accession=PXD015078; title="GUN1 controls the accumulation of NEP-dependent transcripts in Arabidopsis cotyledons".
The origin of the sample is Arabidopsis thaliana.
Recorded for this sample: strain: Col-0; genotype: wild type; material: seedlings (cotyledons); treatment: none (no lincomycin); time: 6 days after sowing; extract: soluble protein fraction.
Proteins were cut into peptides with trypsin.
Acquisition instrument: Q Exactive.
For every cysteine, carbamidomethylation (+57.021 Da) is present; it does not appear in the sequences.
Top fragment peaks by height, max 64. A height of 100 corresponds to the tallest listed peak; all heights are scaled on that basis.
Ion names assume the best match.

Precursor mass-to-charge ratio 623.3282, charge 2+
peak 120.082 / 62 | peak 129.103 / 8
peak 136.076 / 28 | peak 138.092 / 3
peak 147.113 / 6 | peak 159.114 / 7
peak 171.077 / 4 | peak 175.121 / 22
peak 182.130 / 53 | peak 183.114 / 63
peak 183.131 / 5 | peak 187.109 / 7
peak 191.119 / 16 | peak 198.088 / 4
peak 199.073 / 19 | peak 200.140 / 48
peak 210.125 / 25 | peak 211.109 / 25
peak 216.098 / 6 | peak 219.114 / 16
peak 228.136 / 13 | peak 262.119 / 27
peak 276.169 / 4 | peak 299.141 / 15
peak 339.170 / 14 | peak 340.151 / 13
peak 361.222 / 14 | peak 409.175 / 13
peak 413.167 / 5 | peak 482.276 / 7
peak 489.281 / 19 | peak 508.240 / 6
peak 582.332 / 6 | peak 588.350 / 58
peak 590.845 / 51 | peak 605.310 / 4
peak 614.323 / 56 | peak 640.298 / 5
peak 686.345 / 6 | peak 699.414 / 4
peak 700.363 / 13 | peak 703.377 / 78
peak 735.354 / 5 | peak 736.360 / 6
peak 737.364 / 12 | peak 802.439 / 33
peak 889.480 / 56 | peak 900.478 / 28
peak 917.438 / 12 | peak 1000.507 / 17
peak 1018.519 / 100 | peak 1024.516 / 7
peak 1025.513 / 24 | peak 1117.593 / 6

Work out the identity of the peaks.
m/z 175.121: y1
m/z 361.222: y3
m/z 489.281: y4
m/z 588.350: y5
m/z 703.377: y6
m/z 889.480: y8
m/z 1018.519: y9
m/z 1117.593: y10
m/z 228.136: b2
m/z 686.345: y6-17
m/z 1000.507: y9-18
m/z 210.125: b2-18
m/z 211.109: b2-17
m/z 339.170: b3-18
m/z 340.151: b3-17
m/z 640.298: b6-18
m/z 200.140: a2
m/z 614.323: precursor-18^2
m/z 159.114: internal-SV-28
m/z 187.109: internal-SV
m/z 198.088: internal-QS-18
m/z 216.098: internal-QS

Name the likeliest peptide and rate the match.
#1 QVESVDVQSVR: secure

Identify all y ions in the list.
y1, y3, y4, y5, y6, y8, y9 and y10.